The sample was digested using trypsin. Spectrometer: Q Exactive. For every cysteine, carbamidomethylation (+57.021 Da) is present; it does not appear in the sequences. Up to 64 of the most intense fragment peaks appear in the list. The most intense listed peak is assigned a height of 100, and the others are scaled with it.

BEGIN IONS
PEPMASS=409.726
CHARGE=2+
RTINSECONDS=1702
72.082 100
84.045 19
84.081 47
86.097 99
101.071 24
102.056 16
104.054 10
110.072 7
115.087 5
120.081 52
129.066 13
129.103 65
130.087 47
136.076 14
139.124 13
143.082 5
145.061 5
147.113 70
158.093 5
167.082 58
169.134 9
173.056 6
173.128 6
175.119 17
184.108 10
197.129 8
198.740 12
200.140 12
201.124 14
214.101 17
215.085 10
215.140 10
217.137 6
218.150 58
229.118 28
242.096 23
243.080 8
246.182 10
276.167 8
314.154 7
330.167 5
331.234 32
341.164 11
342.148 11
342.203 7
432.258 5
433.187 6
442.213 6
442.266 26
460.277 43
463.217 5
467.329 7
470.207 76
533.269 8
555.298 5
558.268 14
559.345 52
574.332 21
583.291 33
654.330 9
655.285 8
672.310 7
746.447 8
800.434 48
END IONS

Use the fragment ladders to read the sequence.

The precursor ion (m/z 409.726, charge 2+) has a neutral mass of 817.437 Da.

The y ions, taken from the C-terminus, build up from water plus a proton (19.018):
y1 147.113: +128.095 = K
y2 218.150: +71.037 = A
y3 331.234: +113.084 = L/I
y4 460.277: +129.043 = E
y5 559.345: +99.068 = V
Difference between MH+ and the last y ion: 259.10 = a mass that would fit C(+57.02) + V, or M + Q

So far the sequence reads [259.10]VELAK, with masses in place of the unread parts. L stands for leucine or isoleucine, which have the same mass.

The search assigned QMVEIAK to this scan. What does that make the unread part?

259.10 Da is QM, whose residues add up to 259.099.
Peptide mass: 817.437 Da (calculated).

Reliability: high
Assigned peaks:
72.082: imm V
84.045: imm E-H2O
84.081: imm K-NH3
86.097: imm L/I
101.071: a1
102.056: imm E
104.054: imm M
129.103: y1-H2O
130.087: y1-NH3
147.113: y1
200.140: y2-H2O
201.124: y2-NH3
218.150: y2
229.118: int. VE
242.096: b2-H2O
243.080: b2-NH3
331.234: y3
341.164: b3-H2O
342.148: b3-NH3
342.203: int. VEI
442.266: y4-H2O
460.277: y4
470.207: b4-H2O
559.345: y5
583.291: b5-H2O
654.330: b6-H2O